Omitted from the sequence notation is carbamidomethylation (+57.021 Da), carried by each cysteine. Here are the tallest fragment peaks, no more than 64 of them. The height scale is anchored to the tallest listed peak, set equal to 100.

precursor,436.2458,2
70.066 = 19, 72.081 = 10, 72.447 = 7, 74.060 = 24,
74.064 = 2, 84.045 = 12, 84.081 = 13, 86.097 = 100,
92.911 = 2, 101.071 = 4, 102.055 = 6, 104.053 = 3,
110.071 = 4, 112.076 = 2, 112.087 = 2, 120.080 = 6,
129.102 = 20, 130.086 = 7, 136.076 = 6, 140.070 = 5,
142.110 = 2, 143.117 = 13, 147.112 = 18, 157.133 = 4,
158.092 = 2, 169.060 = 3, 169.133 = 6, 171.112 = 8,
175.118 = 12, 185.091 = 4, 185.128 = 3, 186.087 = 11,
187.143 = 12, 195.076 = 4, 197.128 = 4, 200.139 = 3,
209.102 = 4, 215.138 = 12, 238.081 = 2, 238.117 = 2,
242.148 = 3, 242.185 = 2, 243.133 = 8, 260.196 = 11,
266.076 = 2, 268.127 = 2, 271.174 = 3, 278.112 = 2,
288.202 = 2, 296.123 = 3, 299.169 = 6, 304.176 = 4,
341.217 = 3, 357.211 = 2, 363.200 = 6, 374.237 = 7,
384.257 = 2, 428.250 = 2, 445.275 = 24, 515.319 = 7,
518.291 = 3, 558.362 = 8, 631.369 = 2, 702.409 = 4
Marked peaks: 147.112 [y1], 260.196 [y2], 374.237 [y3], 445.275 [y4], 558.362 [y5], 129.102 [y1-H2O], 130.086 [y1-NH3], 242.185 [y2-H2O], 357.211 [y3-NH3], 428.250 [y4-NH3], 195.076 [b2-H2O], 296.123 [b3-H2O], 84.045 [a1], 185.091 [a2], 157.133 [int LA-CO], 158.092 [int AN-CO], 185.128 [int LA], 186.087 [int AN], 187.143 [int TL-CO], 197.128 [int TL-H2O], 215.138 [int TL], 299.169 [int LAN], 74.060 [T immonium], 84.081 [K-NH3 immonium], 86.097 [L/I immonium], 101.071 [Q immonium]
Suggested sequence: [-17.0265]-QTTLANLK (confidence 0.99)
Modified residues: cyclisation to pyroglutamate on the N-terminus; Chemical formula: C38H66N10O13; Precursor error: -4.6 ppm; Share of listed intensity explained: 64%; Bonds covered: 5 of 7; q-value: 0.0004; Protein match: Small ribosomal subunit protein bS1 (rpsA, A0A0K2G782); Organism: Nitrospira moscoviensis; Neutral mass: 870.477 Da; Order not shown by the fragments: Q1-T3

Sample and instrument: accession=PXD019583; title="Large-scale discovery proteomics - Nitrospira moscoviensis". The sample analysed here came from Nitrospira moscoviensis. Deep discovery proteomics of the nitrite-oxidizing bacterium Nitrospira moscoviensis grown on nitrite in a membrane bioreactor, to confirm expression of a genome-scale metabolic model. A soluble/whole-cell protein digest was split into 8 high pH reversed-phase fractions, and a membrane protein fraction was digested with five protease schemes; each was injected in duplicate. Peptides were generated by digestion with trypsin. The peptides were measured on Q Exactive.